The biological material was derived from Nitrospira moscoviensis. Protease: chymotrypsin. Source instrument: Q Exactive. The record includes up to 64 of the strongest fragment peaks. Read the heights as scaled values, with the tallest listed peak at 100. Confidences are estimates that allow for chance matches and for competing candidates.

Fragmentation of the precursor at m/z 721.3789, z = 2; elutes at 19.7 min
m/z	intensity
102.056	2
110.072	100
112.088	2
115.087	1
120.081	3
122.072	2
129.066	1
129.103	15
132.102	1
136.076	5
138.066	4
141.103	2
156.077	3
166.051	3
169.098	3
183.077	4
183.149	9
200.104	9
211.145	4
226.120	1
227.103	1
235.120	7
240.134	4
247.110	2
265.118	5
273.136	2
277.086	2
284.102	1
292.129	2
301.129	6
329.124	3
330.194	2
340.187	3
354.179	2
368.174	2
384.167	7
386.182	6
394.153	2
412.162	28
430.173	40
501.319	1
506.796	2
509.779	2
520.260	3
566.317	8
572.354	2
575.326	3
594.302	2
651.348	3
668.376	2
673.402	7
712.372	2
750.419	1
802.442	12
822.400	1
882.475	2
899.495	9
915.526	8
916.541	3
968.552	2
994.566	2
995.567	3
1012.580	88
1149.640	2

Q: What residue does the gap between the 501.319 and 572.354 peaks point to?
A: Gap: 71.035 | Match: alanine (A) | Residue mass: 71.037

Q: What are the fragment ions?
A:
- immonium H, 110.072
- y9, 1012.580
- b3, 430.173
- b3-H2O, 412.162
- y7, 802.442
- internal-PI-CO, 183.149
- y10-H2O(2+), 566.317
- y8, 915.526
- y6, 673.402
- internal-HP, 235.120
- internal-YH, 301.129
- immonium Y, 136.076
- a2, 265.118
- internal-PI, 211.145
- y10(2+), 575.326
- y9-NH3, 995.567
- internal-PIE, 340.187
- y9(2+), 506.796
- internal-PIETAR, 668.376
- y10, 1149.640
- y9-H2O, 994.566
- y5, 572.354
- parent-H2O(2+), 712.372
- a1, 102.056
- internal-YH-CO, 273.136
- immonium R-NH3, 112.088
- y4, 501.319
- y1, 132.102

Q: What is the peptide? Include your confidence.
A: EYHPIETARVNL (prob. 99%)

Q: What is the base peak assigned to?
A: It is immonium H at m/z 110.072: the immonium ion of histidine.

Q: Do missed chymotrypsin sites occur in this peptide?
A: Yes: after Y2 (1 in all).

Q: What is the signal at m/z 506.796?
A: The peak at m/z 506.796 is assigned to y9(2+), which represents the last 9 residues (PIETARVNL), charge 2+.

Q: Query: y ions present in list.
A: y1, y4, y5, y6, y7, y8, y9 and y10.